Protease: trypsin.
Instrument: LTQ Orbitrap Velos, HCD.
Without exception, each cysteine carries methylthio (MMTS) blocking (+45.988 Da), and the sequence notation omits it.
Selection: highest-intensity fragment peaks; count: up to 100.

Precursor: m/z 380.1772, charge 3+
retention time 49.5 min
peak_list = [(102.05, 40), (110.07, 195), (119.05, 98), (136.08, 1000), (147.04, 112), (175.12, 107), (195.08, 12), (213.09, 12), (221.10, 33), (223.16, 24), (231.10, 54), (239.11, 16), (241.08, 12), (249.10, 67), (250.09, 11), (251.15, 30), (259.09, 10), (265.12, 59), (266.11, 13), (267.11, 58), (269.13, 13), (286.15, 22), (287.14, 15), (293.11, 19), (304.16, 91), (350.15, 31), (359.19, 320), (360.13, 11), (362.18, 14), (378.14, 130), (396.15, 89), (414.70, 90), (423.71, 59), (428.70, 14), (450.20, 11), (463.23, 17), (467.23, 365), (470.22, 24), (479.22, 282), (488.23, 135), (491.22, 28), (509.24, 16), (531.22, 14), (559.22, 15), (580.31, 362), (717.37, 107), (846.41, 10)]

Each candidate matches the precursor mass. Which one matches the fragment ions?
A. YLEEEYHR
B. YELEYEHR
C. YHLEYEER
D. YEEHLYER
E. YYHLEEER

D, peptide YEEHLYER.

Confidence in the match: 0.99
Peak labels: 102.05 [E immonium]; 110.07 [H immonium]; 136.08 [Y immonium]; 175.12 [y1+]; 223.16 [internal HL-CO]; 231.10 [internal EE-CO]; 239.11 [internal EH-CO]; 241.08 [internal EE-H2O]; 249.10 [internal EH-H2O]; 251.15 [internal HL]; 259.09 [internal EE]; 265.12 [a2+]; 267.11 [internal EH]; 286.15 [y2-H2O+]; 287.14 [y2-NH3+]; 293.11 [b2+]; 304.16 [y2+]; 359.19 [y5++]; 378.14 [internal EEH-H2O]; 396.15 [internal EEH]; 414.70 [y6-H2O++]; 423.71 [y6++]; 450.20 [y3-NH3+]; 467.23 [y3+]; 479.22 [y7-H2O++]; 488.23 [y7++]; 509.24 [internal EEHL]; 531.22 [a4+]; 559.22 [b4+]; 580.31 [y4+]; 717.37 [y5+]; 846.41 [y6+]